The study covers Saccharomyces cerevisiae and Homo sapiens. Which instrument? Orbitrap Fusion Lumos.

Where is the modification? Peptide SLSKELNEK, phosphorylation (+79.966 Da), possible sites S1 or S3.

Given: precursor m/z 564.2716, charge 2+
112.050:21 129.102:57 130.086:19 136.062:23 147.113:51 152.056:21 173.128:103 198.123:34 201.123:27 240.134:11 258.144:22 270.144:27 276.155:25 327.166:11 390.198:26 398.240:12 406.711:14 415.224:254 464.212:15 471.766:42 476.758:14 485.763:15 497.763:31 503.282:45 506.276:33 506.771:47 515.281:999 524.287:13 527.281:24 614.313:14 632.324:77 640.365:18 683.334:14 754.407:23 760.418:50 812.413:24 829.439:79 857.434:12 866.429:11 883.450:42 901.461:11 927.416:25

Localized to S3: SLS[Phospho]KELNEK. b2 at 201.123, y7^2 at 464.212 and y7 at 927.416: consistent with S3, not with S1.

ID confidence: near certain
What each peak is: 129.102 -> y1-H2O, 130.086 -> y1-NH3, 147.113 -> y1, 173.128 -> a2, 201.123 -> b2, 258.144 -> y2-H2O, 270.144 -> b3-H3PO4, 276.155 -> y2, 390.198 -> y3, 398.240 -> b4-H3PO4, 415.224 -> y7-H3PO4^2, 464.212 -> y7^2, 471.766 -> y8-H3PO4^2, 503.282 -> y4, 515.281 -> precursor-H3PO4^2, 527.281 -> b5-H3PO4, 614.313 -> y5-H2O, 632.324 -> y5, 640.365 -> b6-H3PO4, 754.407 -> b7-H3PO4, 760.418 -> y6, 829.439 -> y7-H3PO4, 883.450 -> b8-H3PO4, 927.416 -> y7